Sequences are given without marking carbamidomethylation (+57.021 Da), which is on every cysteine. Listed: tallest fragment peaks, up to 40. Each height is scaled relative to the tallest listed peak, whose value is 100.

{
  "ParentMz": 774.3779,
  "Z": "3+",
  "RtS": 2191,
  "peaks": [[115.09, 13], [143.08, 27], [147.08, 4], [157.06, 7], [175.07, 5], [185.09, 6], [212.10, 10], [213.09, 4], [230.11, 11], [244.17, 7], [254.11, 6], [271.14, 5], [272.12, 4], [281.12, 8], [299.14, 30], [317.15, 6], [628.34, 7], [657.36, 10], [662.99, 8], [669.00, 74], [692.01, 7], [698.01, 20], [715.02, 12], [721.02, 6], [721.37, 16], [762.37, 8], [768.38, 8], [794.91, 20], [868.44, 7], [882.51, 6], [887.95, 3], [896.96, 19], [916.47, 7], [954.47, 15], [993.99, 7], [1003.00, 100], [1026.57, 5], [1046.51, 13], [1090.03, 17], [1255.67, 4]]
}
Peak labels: {"y(2)": 244.17, "y(7)": 657.36, "y(9)": 882.51, "y(11)": 1026.57, "y(13)": 1255.67, "y(13)++": 628.34, "y(14)++": 721.37, "y(15)++": 794.91, "y(16)++": 868.44, "y(17)++": 896.96, "y(18)++": 954.47, "y(19)++": 1003.00, "y(20)++": 1046.51, "y(20)+++": 698.01, "y(21)++": 1090.03, "b(2)": 143.08, "b(3)": 230.11, "b(4)": 317.15, "y(17)-H2O++": 887.95, "y(19)-H2O++": 993.99, "b(3)-H2O": 212.10, "b(4)-H2O": 299.14, "a(2)": 115.09, "p-H2O+++": 768.38, "internal-SS-CO": 147.08, "internal-SS-H2O": 157.06, "internal-SS": 175.07, "internal-SP": 185.09, "internal-PD": 213.09, "internal-SSP-H2O": 254.11, "internal-SSP": 272.12}
Suggested sequence: AASSPDGFFWTQGSPKPGTASPK
ID confidence: 0.99
PTMs: none | Formula: C105H153N27O33 | Calculated mass: 2320.1124 Da | Bond coverage: 13 of 22 | Observed mass: 2320.112 Da | Residues the ladder does not order: T11-Q12, G13-S14, P15-K16, P17-S21, P22-K23

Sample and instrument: Recorded for this sample: run type: standard. The peptide ions were fragmented by HCD. Source: synthetic peptides.